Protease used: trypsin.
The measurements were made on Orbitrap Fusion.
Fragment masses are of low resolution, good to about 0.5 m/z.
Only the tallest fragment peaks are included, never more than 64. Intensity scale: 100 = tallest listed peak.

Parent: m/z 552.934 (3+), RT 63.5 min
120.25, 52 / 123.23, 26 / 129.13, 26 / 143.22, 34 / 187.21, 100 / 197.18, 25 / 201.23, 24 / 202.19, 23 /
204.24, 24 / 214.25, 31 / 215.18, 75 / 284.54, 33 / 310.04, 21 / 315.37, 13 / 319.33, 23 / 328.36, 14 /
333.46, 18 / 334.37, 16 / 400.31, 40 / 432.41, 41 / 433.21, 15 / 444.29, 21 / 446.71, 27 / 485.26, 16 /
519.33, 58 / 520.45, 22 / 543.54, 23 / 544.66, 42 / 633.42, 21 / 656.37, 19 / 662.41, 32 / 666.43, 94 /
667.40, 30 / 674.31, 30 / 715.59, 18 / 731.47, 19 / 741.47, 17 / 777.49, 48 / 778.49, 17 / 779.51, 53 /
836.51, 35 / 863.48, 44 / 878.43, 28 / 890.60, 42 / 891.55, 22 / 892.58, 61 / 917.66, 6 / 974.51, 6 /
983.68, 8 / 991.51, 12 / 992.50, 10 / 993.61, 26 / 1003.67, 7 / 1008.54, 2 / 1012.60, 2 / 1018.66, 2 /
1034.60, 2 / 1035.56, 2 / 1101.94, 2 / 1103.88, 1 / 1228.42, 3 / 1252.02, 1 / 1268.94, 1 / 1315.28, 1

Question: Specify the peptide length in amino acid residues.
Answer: 16 residues long.

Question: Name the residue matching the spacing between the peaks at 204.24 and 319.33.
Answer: Spacing 115.09 -> aspartate (D), residue mass 115.03.

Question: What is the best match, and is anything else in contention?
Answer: KDDGNGSFGLFSLDGK [0.99]

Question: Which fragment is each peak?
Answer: imm(F) 120.25 | y1-H2O 129.13 | y2-NH3 187.21 | y2 204.24 | y3 319.33 | y4 432.41 | y4 M+1 433.21 | y5 519.33 | y5 M+1 520.45 | b7-H2O 656.37 | y6 666.43 | y6 M+1 667.40 | b7 674.31 | y7 779.51 | y8 836.51 | b9 878.43 | b10-NH3 974.51 | y9 983.68 | b10 991.51

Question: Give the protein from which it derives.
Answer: Alpha-amylase 3, chloroplastic (AMY3, Q94A41), residues 343 to 358; number of other genes with the same peptide: 1.

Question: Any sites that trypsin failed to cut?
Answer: Yes: after K1 (1 in all).